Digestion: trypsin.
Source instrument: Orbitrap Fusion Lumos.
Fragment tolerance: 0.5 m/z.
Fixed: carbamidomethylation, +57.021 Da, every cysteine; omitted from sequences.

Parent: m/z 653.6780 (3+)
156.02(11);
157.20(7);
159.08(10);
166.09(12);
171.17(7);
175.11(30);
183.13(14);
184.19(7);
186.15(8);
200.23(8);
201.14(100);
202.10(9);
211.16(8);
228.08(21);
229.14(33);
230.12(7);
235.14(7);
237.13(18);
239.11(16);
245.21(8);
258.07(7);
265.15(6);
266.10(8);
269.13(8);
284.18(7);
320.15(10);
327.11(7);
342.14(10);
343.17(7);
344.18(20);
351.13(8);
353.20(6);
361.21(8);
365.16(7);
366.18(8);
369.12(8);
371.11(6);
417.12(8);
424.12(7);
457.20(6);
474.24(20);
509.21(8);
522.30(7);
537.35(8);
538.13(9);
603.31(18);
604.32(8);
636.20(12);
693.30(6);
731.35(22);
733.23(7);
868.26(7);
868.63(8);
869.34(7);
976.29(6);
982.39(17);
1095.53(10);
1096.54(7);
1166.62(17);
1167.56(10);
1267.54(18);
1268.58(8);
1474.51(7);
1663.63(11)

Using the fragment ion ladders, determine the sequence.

Converting the precursor at m/z 653.6780 (3+) to neutral mass gives 1958.012 Da.

y ions, from the C-terminus, starting at water plus a proton (19.018):
y1 175.11: +156.09 = R
y2 361.21: +186.10 = W
y3 474.24: +113.03 = L/I
y4 603.31: +129.07 = E
y5 731.35: +128.04 = K/Q
y6 868.26: +136.91 = H
y7 982.39: +114.13 = N
y8 1095.53: +113.14 = L/I
y9 1166.62: +71.09 = A
y10 1267.54: +100.92 = T
Subtracting the last y ion from MH+: 691.48 = an open gap

Start at 1.007 (a proton) and follow the b series from the N-terminus:
b2 229.14: +228.13 = a gap that could be D + L/I, or E + V, or M + P, or N + N
b3 342.14: +113.00 = L/I

b 342.14 plus y 1267.54 differs from the neutral mass plus two protons by 350.35 = an open gap

Putting the steps together: [228.13 Da]L[350.35 Da]TALNH(K/Q)ELWR. This is not a full sequence. L stands for leucine or isoleucine, which have the same mass.

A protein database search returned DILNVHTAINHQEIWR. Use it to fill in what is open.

Gap 228.13 -> DI (228.111)
Gap 350.35 -> NVH (350.170)
Peptide mass: 1958.012 Da (calculated).

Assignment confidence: very high
Fragment matches:
immonium W 159.08
y1 175.11
a2 201.14
b2-H2O 211.16
b2 229.14
b3 342.14
y2-NH3 344.18
y2 361.21
y5(2+) or y8(3+) 366.18
y3-NH3 457.20
y3 474.24
y4 603.31
y4 iso1 604.32
y5 731.35
y6 868.26
y7 982.39
y8 1095.53
y8 iso1 1096.54
y9 1166.62
y9 iso1 1167.56
y10 1267.54
y10 iso1 1268.58